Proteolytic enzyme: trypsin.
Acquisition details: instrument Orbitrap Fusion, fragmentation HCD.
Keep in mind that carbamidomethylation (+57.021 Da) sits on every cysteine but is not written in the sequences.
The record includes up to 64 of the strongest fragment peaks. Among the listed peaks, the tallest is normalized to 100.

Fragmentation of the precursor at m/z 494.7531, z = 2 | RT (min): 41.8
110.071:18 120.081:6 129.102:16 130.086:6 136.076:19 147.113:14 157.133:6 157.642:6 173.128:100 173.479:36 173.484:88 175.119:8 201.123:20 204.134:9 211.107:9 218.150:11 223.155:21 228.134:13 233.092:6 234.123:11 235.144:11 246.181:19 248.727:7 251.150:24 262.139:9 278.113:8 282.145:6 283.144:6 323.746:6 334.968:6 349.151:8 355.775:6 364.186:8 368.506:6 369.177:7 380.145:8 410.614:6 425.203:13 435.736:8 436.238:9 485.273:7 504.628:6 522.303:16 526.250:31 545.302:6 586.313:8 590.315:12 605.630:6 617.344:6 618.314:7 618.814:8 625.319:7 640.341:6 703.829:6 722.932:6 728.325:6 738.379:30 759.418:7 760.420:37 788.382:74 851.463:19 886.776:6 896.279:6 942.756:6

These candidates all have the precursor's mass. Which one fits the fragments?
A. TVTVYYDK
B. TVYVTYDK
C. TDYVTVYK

Option B.

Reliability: secure, 99%
Annotation: 129.102 y1-H2O; 130.086 y1-NH3; 136.076 immonium Y; 147.113 y1; 173.128 a2; 201.123 b2; 262.139 y2; 364.186 b3; 380.145 TYD internal; 425.203 y3; 526.250 y4; 625.319 y5; 788.382 y6